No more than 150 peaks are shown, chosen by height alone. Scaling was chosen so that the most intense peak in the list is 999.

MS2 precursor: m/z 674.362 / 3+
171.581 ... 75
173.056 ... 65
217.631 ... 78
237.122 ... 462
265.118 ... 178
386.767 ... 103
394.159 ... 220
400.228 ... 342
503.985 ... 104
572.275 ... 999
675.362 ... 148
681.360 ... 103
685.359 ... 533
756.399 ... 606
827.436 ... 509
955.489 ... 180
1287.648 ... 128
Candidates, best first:
  TYEVLLSFIQAALGDQPR, probable, 90%
Modified residues: none; Share of listed intensity explained: 85%; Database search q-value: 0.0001; Protein: U5 small nuclear ribonucleoprotein 200 kDa helicase (SNRNP200, O75643); Protein positions: 112-129; Organism: Homo sapiens; Specificity: one end was not made by the enzyme
Ions assigned:
173.056	internal GD
237.122	a2
265.118	b2
394.159	b3
400.228	y3
572.275	y5
685.359	y6
756.399	y7
827.436	y8
955.489	y9

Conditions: Taxon: Homo sapiens. Experimental condition: strain: HCT116; material: cells; treatment: doxorubicin and biotin; dose: doxorubicin 1 µM; biotin 50 µM; time: 24 h; medium: McCoy's 5A with dialyzed FBS; extract: streptavidin enrichment of biotinylated proteins. Digestion of the proteins employed trypsin. These spectra were measured on Q Exactive. Multiply charged fragments may be listed at their singly charged m/z, since the data were charge-deconvoluted.